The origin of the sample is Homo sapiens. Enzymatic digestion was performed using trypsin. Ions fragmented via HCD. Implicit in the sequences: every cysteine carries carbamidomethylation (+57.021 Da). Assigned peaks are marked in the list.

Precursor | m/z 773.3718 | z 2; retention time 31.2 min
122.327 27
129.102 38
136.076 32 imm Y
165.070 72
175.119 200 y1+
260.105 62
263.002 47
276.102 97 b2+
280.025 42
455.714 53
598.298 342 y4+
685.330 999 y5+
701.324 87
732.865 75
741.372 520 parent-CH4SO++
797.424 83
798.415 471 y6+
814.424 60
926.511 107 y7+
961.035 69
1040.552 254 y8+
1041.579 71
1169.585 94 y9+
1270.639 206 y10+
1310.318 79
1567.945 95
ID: M(ox)QTENKISPYYR
Reliability: 0.99
PTMs: oxidation on M1
Precursor mass error: -0.2 ppm
Source protein: SAGA-associated factor 29 (SGF29, Q96ES7)
Order not shown by the fragments: M1-Q2, P9-Y11